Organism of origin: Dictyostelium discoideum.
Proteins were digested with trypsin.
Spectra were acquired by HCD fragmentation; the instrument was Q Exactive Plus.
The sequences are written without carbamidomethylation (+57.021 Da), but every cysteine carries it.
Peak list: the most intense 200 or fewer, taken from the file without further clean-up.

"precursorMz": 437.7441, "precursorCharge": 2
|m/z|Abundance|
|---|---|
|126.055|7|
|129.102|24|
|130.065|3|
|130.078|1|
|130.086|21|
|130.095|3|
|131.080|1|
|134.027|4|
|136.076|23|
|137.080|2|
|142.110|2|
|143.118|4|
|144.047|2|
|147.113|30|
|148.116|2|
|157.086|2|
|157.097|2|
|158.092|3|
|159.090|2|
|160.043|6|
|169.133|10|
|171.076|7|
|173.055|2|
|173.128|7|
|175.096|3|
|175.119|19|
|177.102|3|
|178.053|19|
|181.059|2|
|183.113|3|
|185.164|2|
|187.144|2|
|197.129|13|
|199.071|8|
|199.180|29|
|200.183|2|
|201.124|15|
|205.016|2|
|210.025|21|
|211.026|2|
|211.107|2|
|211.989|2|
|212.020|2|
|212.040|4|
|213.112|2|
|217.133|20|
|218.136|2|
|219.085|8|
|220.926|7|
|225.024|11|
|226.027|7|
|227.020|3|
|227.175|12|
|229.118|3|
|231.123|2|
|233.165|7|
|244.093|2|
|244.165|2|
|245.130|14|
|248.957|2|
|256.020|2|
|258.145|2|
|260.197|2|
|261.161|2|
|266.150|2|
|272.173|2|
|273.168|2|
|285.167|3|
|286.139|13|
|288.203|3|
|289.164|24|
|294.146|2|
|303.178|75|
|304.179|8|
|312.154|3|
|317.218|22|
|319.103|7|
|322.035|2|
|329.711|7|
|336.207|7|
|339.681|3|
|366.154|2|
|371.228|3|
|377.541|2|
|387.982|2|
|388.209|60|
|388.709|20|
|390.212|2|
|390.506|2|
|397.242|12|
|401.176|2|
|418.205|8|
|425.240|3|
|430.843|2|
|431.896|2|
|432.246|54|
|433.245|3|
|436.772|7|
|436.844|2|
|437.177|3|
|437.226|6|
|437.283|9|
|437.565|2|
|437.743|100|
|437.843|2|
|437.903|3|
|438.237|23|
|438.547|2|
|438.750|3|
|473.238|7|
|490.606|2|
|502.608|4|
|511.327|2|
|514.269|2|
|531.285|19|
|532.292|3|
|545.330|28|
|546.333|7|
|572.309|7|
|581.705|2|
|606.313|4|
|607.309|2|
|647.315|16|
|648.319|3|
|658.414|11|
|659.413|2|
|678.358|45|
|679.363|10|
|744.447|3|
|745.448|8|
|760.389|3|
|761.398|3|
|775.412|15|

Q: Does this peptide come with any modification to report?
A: Modifications to report: none.

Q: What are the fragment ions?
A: y1 175.119, y2 303.178, y3 418.205, y4 531.285, y4²⁺ 266.150, y5 678.358, y5²⁺ 339.681, y6 775.412, y6²⁺ 388.209, b2 197.129, b5 572.309, y1-NH3 158.092, y2-H2O 285.167, y3-NH3 401.176, a2 169.133, p²⁺ 437.743, internal PFLD 473.238, y2 iso1 304.179, y6²⁺ iso1 388.709, y4 iso1 532.292, y5 iso1 679.363

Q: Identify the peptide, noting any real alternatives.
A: VPFLDQR (confident, 99%)